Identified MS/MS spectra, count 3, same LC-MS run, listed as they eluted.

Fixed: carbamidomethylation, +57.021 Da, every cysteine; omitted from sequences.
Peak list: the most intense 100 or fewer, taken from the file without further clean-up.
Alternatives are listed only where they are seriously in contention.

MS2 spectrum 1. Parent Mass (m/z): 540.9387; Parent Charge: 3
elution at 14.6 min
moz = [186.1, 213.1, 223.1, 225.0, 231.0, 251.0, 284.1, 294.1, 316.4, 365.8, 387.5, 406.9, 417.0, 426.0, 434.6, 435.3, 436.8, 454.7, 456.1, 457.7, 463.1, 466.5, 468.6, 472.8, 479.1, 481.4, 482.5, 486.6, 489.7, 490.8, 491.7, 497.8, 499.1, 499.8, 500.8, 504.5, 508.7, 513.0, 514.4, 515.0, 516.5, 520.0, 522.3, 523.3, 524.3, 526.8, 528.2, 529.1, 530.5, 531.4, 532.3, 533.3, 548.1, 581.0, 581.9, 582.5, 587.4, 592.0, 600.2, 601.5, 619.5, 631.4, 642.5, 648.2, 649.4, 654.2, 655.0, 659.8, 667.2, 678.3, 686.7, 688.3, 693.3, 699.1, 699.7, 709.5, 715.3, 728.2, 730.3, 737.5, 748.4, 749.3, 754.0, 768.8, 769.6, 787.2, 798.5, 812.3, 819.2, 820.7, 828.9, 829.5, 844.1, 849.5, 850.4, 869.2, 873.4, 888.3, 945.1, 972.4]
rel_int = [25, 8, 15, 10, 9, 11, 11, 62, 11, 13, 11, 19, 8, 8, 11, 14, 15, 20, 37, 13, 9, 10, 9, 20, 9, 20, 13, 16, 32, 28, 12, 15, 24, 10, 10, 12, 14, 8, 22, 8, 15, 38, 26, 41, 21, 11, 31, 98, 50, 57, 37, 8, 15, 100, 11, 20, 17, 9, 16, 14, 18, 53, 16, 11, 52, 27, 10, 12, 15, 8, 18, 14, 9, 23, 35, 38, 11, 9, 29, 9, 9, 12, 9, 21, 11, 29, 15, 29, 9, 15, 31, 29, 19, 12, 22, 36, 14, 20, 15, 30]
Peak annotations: 548.1 (y(5)), 649.4 (y(6) +T), 748.4 (y(7) +V), 849.5 (y(8) +T), 619.5 (y(11)(2+) +CDL), 186.1 (b(2) +GK), 873.4 (b(8)), 972.4 (b(9) +V), 528.2 (b(10)-H2O(2+))
Candidate sequences:
1) GKPTCDLTVTGTTNR, 0.99

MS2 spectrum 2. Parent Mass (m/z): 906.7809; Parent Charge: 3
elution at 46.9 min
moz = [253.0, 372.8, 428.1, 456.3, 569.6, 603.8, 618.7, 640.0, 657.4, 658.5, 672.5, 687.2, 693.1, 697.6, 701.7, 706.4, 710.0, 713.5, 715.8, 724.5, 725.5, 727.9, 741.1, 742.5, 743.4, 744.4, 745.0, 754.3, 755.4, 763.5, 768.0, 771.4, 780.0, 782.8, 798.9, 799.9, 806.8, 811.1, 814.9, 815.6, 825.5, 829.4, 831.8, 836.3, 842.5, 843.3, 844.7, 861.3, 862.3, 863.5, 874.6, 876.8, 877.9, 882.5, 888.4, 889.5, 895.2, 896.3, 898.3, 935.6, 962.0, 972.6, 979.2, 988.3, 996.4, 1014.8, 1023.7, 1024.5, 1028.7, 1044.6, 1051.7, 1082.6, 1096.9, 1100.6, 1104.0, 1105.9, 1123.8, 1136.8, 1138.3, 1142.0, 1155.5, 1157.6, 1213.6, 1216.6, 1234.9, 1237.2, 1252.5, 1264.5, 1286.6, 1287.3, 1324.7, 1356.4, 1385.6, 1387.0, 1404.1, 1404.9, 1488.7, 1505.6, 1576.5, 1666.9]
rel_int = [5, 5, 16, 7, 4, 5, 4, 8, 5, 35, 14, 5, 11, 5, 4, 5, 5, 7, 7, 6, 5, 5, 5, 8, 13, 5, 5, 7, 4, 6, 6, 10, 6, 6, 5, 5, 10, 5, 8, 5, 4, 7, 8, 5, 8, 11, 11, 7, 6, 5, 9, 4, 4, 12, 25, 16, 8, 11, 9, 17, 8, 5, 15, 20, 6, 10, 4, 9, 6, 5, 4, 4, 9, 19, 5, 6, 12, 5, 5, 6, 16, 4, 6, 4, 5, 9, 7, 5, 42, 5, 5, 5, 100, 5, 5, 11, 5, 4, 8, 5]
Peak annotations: 672.5 (y(6)), 743.4 (y(7) +A), 1028.7 (y(10) +ITA), 1213.6 (y(12) +AN), 1385.6 (y(14) +AT), 1505.6 (b(14)), 988.3 (b(19)(2+)), 1123.8 (b(22)(2+) +AQA), 1237.2 (b(24)(2+) +NL), 1286.6 (b(25)(2+) +V), 456.3 (y(4)-NH3)
Candidate sequences:
1) MTEDNLQSEVDAATANITAAQANLVK, 0.90

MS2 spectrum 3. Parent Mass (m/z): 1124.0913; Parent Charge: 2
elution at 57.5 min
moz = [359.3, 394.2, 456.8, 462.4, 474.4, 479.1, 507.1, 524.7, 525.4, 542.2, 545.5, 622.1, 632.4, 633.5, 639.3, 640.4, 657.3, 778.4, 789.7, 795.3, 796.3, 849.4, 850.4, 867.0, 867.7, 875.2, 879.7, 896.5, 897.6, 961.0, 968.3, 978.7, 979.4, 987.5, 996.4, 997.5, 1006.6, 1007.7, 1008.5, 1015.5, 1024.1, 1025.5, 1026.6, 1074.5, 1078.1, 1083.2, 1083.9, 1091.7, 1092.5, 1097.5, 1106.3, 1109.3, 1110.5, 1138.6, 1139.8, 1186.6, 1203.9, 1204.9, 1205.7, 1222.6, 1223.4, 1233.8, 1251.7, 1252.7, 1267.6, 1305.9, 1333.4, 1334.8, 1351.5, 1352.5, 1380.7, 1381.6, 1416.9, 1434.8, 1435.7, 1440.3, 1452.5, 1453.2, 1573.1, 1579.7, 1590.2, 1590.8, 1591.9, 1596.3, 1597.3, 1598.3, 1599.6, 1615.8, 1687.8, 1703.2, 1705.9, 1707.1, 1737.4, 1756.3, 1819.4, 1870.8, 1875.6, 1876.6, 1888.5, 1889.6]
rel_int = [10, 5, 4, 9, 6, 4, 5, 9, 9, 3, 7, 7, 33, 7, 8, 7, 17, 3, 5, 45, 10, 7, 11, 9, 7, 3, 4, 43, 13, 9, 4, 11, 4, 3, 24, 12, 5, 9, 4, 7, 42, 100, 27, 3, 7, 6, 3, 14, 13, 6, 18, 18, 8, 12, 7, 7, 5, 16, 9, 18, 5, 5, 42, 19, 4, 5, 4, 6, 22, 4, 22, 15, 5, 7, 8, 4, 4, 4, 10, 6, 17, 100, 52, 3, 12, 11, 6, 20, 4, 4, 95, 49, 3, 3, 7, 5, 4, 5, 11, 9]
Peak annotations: 359.3 (y(3) +ALR), 474.4 (y(4) +D), 632.4 (y(6) +SA), 795.3 (y(7) +Y), 896.5 (y(8) +T), 1025.5 (y(9) +E), 1138.6 (y(10) +I), 1251.7 (y(11) +L), 1380.7 (y(12) +E), 1590.8 (y(14) +PL), 1705.9 (y(15) +D), 1024.1 (y(19)(2+)), 542.2 (b(6)), 657.3 (b(7) +D), 996.4 (b(10) +PLE), 1109.3 (b(11) +L), 1222.6 (b(12) +I), 1351.5 (b(13) +E), 1615.8 (b(15) +TY), 778.4 (y(7)-NH3), 1233.8 (y(11)-H2O), 1687.8 (y(15)-H2O), 525.4 (b(6)-NH3), 639.3 (b(7)-H2O), 849.4 (b(9)-H2O), 850.4 (b(9)-NH3), 978.7 (b(10)-H2O), 1091.7 (b(11)-H2O), 1334.8 (b(13)-NH3), 1434.8 (b(14)-H2O), 1435.7 (b(14)-NH3), 1870.8 (b(18)-H2O), 633.5 (y(6) M+1), 796.3 (y(7) M+1), 897.6 (y(8) M+1), 997.5 (b(10) M+1), 1026.6 (y(9) M+1), 1110.5 (b(11) M+1), 1139.8 (y(10) M+1), 1252.7 (y(11) M+1), 1352.5 (b(13) M+1), 1381.6 (y(12) M+1), 1591.9 (y(14) M+1), 1707.1 (y(15) M+1)
Candidate sequences:
1) SLGNGIDPLELIETYSADALR, 0.90

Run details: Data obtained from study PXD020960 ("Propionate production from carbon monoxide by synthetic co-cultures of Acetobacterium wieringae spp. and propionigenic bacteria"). Organisms in this study: Acetobacterium wieringae and Anaerotignum neopropionicum DSM 3847. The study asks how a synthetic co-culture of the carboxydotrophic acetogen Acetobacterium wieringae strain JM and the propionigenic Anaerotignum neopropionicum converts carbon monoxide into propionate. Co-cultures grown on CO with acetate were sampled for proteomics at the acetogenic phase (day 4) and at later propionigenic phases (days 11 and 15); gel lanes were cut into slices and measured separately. Recorded for this sample: strain: Acetobacterium wieringae strain JM + Anaerotignum neopropionicum DSM 3847; material: cell pellet; treatment: carbon monoxide with 20 mM acetate; medium: basal medium with 1 mM formate, 0.1 g/L yeast extract, 20 mM acetate, CO/N2/CO2 (50:30:20) headspace; time: day 4; extract: SDS lysate, in-gel trypsin digest; fraction: gel slice 1. Digestion enzyme: trypsin. MS2 spectra: CID, acquired on LTQ Orbitrap. Fragment masses are of low resolution, good to about 0.5 m/z.